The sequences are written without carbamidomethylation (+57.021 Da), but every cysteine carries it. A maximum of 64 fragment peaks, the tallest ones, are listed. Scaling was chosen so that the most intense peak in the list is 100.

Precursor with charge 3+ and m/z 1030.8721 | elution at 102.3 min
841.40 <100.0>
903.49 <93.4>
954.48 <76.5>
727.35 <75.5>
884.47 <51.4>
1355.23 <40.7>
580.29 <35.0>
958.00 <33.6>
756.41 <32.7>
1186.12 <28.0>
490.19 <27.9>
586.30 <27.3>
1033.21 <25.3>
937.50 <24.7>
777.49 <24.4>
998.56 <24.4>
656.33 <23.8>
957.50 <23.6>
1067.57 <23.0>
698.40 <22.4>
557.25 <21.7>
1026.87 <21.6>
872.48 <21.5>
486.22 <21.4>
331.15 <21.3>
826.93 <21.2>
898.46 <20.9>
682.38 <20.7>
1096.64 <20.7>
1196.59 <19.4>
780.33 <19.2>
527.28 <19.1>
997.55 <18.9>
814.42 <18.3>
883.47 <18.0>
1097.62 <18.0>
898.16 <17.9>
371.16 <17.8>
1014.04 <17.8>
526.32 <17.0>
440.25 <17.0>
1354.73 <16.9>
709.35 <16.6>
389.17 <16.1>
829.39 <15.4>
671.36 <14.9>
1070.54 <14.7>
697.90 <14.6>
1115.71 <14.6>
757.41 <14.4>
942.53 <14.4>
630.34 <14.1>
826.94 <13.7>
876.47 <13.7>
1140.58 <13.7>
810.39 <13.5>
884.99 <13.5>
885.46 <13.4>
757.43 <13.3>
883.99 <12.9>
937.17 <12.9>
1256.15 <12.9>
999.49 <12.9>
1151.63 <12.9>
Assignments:
| m/z | ion |
|---|---|
| 580.29 | y4 |
| 727.35 | y5 +F |
| 841.40 | y6 +N |
| 954.48 | y7 +I |
| 1067.57 | y8 +L |
| 1196.59 | y9 +E |
| 586.30 | b5 |
| 756.41 | b7 +GI |
| 884.47 | b8 +Q |
| 997.55 | b9 +I |
| 1096.64 | b10 +V |
| 331.15 | int ICG |
Top hit: LAQICGIQIVVQAEELEELINFYQNR
Assignment confidence: good
PTMs: only the fixed ones
Molecular formula: C137H220N36O43S
Monoisotopic mass: 3089.5856 Da
Cleavages seen: 11 of 25
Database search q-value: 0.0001
Neutral mass: 3089.594 Da

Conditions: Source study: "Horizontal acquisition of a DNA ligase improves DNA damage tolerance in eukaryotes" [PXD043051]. Species sampled: Adineta vaga. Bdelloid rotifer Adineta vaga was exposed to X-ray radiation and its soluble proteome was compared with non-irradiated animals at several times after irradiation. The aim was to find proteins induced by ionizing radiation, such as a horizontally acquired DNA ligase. Sample conditions: material: whole animal soluble protein extract. Digested with trypsin. Analysis was carried out on timsTOF Pro.